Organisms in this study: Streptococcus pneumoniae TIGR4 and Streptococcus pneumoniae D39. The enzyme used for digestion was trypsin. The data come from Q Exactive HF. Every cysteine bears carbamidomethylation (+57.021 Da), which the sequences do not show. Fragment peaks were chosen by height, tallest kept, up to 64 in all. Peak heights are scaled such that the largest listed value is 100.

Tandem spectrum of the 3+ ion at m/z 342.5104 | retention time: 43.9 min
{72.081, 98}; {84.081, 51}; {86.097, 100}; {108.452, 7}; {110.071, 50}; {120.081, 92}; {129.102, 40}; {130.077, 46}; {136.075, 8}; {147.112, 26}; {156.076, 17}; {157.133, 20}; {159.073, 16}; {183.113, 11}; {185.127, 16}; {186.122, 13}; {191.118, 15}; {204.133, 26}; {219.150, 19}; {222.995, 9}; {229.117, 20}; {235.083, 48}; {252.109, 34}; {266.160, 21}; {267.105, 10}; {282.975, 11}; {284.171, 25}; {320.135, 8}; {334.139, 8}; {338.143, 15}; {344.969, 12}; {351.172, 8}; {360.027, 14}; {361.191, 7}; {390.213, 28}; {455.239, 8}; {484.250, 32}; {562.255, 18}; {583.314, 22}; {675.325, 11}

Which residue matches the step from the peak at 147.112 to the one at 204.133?
The two peaks differ by 57.021; this matches glycine (G), residue mass 57.021.

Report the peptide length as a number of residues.
9 residues long.

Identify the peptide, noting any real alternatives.
VNHLGDWGK, 98%

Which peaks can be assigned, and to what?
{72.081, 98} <imm. V>; {84.081, 51} <imm. K-17>; {86.097, 100} <imm. L/I>; {108.452, 7} <unknown>; {110.071, 50} <imm. H>; {120.081, 92} <unknown>; {129.102, 40} <y1-18>; {130.077, 46} <unknown>; {136.075, 8} <unknown>; {147.112, 26} <y1>; {156.076, 17} <unknown>; {157.133, 20} <unknown>; {159.073, 16} <unknown>; {183.113, 11} <unknown>; {185.127, 16} <unknown>; {186.122, 13} <a2>; {191.118, 15} <unknown>; {204.133, 26} <y2>; {219.150, 19} <unknown>; {222.995, 9} <unknown>; {229.117, 20} <unknown>; {235.083, 48} <unknown>; {252.109, 34} <unknown>; {266.160, 21} <unknown>; {267.105, 10} <unknown>; {282.975, 11} <unknown>; {284.171, 25} <unknown>; {320.135, 8} <unknown>; {334.139, 8} <unknown>; {338.143, 15} <unknown>; {344.969, 12} <unknown>; {351.172, 8} <b3>; {360.027, 14} <unknown>; {361.191, 7} <unknown>; {390.213, 28} <y3>; {455.239, 8} <unknown>; {484.250, 32} <unknown>; {562.255, 18} <y5>; {583.314, 22} <unknown>; {675.325, 11} <unknown>

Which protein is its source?
Arginine--tRNA ligase (argS, Q04I94, Streptococcus pneumoniae), residues 155 to 163.

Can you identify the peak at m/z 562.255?
The ion y5 gives the peak at m/z 562.255; it corresponds to the last 5 residues (GDWGK), charge 1+.

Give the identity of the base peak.
Ion: imm. L/I. m/z: 86.097. Corresponds to the immonium ion of leucine or isoleucine.

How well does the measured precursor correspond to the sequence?
The calculated m/z comes out at 342.5103, for an error of +0.3 ppm.